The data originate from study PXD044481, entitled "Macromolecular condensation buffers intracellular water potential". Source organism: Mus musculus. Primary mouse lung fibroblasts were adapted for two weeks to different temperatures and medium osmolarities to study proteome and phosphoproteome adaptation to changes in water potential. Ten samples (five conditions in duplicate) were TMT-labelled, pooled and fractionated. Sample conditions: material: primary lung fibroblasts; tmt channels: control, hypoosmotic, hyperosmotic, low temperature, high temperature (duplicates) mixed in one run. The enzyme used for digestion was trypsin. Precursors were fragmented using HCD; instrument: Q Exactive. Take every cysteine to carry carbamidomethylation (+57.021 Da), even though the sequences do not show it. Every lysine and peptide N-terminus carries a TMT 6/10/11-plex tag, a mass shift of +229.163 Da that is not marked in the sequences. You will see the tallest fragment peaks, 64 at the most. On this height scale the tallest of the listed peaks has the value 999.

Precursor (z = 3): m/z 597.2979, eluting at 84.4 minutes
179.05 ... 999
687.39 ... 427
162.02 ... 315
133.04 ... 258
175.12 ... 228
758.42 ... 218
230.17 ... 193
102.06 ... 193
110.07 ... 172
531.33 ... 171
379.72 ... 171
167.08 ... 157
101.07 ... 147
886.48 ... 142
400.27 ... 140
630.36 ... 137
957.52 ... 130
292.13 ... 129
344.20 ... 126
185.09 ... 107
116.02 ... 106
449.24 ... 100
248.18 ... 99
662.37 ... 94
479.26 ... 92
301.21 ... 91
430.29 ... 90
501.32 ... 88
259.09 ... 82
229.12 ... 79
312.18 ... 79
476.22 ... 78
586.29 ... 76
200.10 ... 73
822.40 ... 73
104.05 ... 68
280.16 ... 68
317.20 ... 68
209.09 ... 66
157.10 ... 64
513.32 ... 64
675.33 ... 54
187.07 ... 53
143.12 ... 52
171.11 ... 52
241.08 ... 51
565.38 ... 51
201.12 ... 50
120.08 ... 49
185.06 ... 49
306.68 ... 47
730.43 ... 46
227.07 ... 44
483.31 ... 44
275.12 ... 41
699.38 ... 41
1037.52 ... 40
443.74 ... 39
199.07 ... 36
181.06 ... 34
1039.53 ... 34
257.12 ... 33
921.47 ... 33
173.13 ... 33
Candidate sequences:
#1 AVTEGAQAVEEPSIC | 99%
PTMs: only the fixed ones | Formula: C72[13C]4H125N18[15N]O28S | Precursor error: -2.7 ppm | Explained intensity: 48% | Backbone bonds with an ion: 11 of 14 | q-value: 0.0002 | Source protein: NADH-ubiquinone oxidoreductase 75 kDa subunit, mitochondrial (Ndufs1, Q91VD9) | Residues: 713-727 | Organism: Mus musculus | Residues the ladder does not order: V9-E11, P12-S13
Peaks accounted for: 179.05 = y1 | 687.39 = b5 | 133.04 = immonium C(cam) | 758.42 = b6 | 230.17 = whole tag | 102.06 = immonium E | 101.07 = immonium Q | 886.48 = b7 | 400.27 = b2 | 630.36 = b4 | 957.52 = b8 | 292.13 = y2 | 301.21 = b1 | 501.32 = b3 | 476.22 = y4 | 730.43 = a6 | 483.31 = b3-H2O | 257.12 = int(GAQ)